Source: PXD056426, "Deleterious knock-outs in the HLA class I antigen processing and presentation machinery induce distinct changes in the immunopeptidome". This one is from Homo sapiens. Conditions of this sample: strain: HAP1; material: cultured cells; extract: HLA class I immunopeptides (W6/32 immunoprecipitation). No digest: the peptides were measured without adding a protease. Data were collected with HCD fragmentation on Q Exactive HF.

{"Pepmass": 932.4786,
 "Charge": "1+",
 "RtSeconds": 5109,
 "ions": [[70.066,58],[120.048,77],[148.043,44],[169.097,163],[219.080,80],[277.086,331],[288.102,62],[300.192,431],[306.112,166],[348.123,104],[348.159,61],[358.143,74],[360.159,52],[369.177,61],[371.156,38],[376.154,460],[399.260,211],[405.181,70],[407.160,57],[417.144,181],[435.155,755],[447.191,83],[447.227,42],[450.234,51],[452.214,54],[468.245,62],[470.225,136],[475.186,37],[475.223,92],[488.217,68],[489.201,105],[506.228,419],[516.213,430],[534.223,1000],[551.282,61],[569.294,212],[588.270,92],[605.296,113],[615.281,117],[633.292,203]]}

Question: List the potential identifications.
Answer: SAM[+15.9949]EVVPAL
ID confidence: 99%
Could also be: none in contention

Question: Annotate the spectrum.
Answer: 70.066: Imm-P; 169.097: int. PA; 219.080: int. AM[+15.9949]; 277.086: int. M[+15.9949]E; 300.192: y_3; 306.112: b_3; 348.123: int. AM[+15.9949]E; 358.143: int. M[+15.9949]EV-H2O; 371.156: b_4-CH4SO; 376.154: int. M[+15.9949]EV; 399.260: y_4; 407.160: a_4; 417.144: b_4-H2O; 435.155: b_4; 447.191: int. AM[+15.9949]EV; 470.225: b_5-CH4SO; 475.223: int. M[+15.9949]EVV; 506.228: a_5; 516.213: b_5-H2O; 534.223: b_5; 569.294: b_6-CH4SO; 605.296: a_6; 615.281: b_6-H2O; 633.292: b_6

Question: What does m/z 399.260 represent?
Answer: m/z 399.260 is due to y_4, that is, the last 4 residues (VPAL), charge 1+.